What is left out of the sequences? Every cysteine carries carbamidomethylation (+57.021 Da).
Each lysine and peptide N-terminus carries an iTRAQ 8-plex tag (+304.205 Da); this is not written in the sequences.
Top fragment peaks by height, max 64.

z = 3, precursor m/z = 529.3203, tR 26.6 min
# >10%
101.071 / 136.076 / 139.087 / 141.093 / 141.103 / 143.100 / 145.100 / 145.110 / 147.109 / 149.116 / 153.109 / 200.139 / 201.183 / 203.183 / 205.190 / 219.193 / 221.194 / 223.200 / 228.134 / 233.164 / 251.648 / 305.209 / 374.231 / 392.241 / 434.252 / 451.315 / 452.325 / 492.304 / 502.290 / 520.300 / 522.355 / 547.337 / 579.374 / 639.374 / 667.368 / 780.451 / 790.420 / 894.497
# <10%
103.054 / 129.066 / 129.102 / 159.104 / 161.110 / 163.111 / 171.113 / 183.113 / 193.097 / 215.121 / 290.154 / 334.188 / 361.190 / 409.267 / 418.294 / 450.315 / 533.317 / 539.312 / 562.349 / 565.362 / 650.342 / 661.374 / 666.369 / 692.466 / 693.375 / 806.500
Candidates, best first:
#1 SQFINIGAK | 99%
Chemical formula: C58[13C]14H120N18[15N]2O19 | Monoisotopic mass: 1584.9449 Da | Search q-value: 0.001 | Precursor neutral mass: 1584.939 Da | Order not shown by the fragments: none
Interpreted peaks: imm Q 101.07, internal-GA 129.07, internal-IG 171.11, internal-IN-CO 200.14, internal-IN 228.13, cleaved tag 305.21, b1 392.24, y1 451.32, a2 492.30, b2-H2O 502.29, b2 520.30, y2 522.36, y3-NH3 562.35, y3 579.37, a3 639.37, b3-NH3 650.34, b3 667.37, b4 780.45, y5 806.50, b5 894.50

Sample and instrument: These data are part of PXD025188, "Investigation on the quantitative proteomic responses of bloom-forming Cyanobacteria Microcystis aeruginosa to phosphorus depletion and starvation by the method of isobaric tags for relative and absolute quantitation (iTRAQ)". Sample species: Microcystis aeruginosa. The proteins were cleaved with trypsin. Precursors were fragmented using HCD; instrument: Q Exactive HF.